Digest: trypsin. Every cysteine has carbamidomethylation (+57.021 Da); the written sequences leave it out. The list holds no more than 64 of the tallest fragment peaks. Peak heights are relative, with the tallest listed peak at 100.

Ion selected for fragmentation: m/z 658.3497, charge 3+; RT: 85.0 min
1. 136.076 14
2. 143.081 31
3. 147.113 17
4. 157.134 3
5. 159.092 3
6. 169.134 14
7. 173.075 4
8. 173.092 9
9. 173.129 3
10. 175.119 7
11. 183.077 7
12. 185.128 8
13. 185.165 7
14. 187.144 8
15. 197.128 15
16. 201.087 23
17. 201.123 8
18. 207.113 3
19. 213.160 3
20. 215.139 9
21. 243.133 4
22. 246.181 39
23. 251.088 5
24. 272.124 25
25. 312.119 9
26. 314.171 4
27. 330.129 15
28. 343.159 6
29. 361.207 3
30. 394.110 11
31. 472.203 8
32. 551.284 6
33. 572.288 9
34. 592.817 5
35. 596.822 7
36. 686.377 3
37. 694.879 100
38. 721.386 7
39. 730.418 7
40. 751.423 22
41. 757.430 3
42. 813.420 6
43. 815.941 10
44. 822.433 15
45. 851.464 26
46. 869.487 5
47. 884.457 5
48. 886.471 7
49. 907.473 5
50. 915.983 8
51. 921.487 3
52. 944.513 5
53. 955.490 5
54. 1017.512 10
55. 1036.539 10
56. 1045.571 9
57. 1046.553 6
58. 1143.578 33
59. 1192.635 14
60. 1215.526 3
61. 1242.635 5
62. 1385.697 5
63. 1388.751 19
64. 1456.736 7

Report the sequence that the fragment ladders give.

A neutral mass of 1972.027 Da follows from the precursor at m/z 658.3497 with charge 3+.

With water plus a proton (19.018) as the starting point, the y ladder from the C-terminus reads:
y1 147.113: +128.095 = K
y2 246.181: +99.068 = V
y3 361.207: +115.026 = D
y? 730.418: +369.211 = a stretch of undetermined residues
y? 944.513: +214.095 = possibly D + V (order not shown)
y? 1045.571: +101.058 = T
y? 1192.635: +147.064 = F
y? 1388.751: +196.116 = possibly P + V (order not shown)
MH+ exceeds the last y ion by 584.28, corresponding to a stretch of undetermined residues

b series, N-terminal residue first, counted from a proton (1.007):
b2 143.081: +142.074 = a gap consistent with A + A
b3 272.124: +129.043 = E
b4 343.159: +71.035 = A
b5 472.203: +129.044 = E

Between the cleavages of b 472.203 and y 1388.751, by the precursor mass: 113.09 = L/I

Together the steps give [142.074 Da]EAEL[196.116 Da]FT[214.095 Da][369.211 Da]DVK, with each open stretch written as its mass. Leu and Ile weigh the same, so both are written L.

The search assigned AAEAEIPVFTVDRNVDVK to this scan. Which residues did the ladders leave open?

Gap 142.074 -> AA (142.074)
Gap 196.116 -> PV (196.121)
Gap 214.095 -> VD (214.095)
Gap 369.211 -> RNV (369.212)
Peptide mass: 1972.027 Da (calculated).

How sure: near certain, 99%
Peak identities: 147.113 is y1, 246.181 is y2, 361.207 is y3, 730.418 is y6, 944.513 is y8, 1045.571 is y9, 1192.635 is y10, 596.822 is y10++, 1388.751 is y12, 694.879 is y12++, 751.423 is y13++, 815.941 is y14++, 851.464 is y15++, 915.983 is y16++, 143.081 is b2, 272.124 is b3, 343.159 is b4, 472.203 is b5, 907.473 is y16-NH3++, 169.134 is internal PV-CO, 173.092 is internal AE-CO, 173.129 is internal TV-CO, 183.077 is internal AE-H2O, 197.128 is internal PV, 201.087 is internal AE, 201.123 is internal TV, 215.139 is internal EI-CO, 243.133 is internal EI, 312.119 is internal EAE-H2O, 314.171 is internal AEI, 330.129 is internal EAE